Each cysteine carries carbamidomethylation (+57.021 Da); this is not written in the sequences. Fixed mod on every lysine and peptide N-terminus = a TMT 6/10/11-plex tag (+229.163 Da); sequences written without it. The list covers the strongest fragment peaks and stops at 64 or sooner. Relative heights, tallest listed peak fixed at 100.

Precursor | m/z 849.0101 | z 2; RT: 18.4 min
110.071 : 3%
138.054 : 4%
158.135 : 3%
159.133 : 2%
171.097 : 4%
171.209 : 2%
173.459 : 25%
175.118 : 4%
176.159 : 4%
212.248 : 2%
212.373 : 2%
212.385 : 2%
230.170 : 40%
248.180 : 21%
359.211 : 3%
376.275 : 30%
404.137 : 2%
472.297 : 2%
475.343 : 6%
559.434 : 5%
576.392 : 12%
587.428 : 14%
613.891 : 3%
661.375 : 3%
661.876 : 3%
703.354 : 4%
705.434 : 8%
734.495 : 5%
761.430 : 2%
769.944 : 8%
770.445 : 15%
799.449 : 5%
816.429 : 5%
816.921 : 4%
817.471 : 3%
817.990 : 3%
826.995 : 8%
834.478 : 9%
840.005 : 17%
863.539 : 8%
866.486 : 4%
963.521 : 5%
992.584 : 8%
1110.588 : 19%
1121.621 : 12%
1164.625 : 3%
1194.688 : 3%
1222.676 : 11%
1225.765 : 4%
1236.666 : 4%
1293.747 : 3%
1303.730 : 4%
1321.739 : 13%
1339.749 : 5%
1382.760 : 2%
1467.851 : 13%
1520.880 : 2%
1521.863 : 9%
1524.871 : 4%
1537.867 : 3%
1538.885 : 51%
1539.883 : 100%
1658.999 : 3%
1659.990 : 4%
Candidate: KFEEETVK
Estimated probability: 99%
Molecular formula: C69[13C]12H132N13[15N]3O22
Precursor error: +2.4 ppm
Intensity explained: 39%
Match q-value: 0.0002
From protein: Eukaryotic translation initiation factor 5B (EIF5B, O60841)
Taxon: Homo sapiens
Neutral mass: 1696.006 Da
Order not shown by the fragments: none
Assigned peaks: 230.170 intact tag, 376.275 y1, 1110.588 y7, 840.005 precursor-H2O 2+, 587.428 b1, 1321.739 b7, 576.392 y3, 1121.621 b5, 1222.676 b6, 834.478 y5, 863.539 b3, 992.584 b4, 705.434 y4, 475.343 y2, 559.434 a1, 963.521 y6, 734.495 b2, 1303.730 b7-H2O, 661.876 b7 2+ isotope, 1293.747 a7, 661.375 b7 2+

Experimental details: Biological source: Homo sapiens. Experimental condition: material: sperm from semen; clinical group: normal. Protein digestion was performed with trypsin. Precursors were fragmented using HCD; instrument: Orbitrap Fusion.